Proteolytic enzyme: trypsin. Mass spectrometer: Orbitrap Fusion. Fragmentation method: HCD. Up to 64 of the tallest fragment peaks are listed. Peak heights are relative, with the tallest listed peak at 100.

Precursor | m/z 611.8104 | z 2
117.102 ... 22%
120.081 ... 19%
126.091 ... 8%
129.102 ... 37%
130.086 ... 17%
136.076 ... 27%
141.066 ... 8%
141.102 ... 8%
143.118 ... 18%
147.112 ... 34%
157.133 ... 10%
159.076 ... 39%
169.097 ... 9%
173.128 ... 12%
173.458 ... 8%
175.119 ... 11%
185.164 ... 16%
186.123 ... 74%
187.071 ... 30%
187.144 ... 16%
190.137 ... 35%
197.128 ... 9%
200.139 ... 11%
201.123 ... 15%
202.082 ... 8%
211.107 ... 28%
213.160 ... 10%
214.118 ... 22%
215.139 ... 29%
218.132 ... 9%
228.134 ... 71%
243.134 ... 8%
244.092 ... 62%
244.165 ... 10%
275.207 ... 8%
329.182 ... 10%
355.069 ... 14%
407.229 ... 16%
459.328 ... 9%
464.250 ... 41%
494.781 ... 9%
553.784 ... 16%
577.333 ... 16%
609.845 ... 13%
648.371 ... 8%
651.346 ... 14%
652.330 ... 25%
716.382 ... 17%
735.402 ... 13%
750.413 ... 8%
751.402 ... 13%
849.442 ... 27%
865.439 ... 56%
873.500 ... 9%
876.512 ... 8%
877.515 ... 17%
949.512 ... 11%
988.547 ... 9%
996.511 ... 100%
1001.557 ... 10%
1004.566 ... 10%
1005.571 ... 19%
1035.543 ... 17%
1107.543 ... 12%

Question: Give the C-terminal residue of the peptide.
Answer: Lysine (K).

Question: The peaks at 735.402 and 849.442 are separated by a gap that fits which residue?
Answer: The gap is 114.040, which matches asparagine (N), residue mass 114.043.

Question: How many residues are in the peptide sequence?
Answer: The peptide has 11 residues.

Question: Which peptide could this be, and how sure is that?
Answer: IEMNSAIGPYK - confident

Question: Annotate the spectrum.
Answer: y(1) at 147.112, y(3) at 407.229, y(4) at 464.250, y(5) at 577.333, y(6) at 648.371, y(7) at 735.402, y(8) at 849.442, b(2) at 243.134, y(1)-H2O at 129.102, y(1)-NH3 at 130.086, a(2) at 215.139, Imm-Y at 136.076